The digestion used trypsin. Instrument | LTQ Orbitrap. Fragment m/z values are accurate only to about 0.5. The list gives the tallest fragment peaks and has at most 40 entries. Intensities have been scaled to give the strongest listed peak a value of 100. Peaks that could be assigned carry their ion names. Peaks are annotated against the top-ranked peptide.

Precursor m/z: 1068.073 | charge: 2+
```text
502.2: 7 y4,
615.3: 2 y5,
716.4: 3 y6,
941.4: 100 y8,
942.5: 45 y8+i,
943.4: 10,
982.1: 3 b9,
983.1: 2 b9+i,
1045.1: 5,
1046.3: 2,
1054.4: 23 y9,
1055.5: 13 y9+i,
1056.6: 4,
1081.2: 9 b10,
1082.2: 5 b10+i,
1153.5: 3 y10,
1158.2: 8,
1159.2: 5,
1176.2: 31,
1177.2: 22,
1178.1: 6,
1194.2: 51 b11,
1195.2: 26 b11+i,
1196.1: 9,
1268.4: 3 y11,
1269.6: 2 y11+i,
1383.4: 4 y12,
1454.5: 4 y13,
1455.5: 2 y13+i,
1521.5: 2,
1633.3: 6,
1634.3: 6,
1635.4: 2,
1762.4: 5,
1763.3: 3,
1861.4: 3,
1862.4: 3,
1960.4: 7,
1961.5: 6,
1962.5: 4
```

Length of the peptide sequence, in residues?
A total of 19 residues.

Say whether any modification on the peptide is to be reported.
No, there is none to report.

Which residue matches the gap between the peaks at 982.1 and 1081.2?
The step is 99.1; valine (V) has residue mass 99.1 and matches it.

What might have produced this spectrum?
STVFFVADDVLPQTLEVVR
Posterior probability: 0.99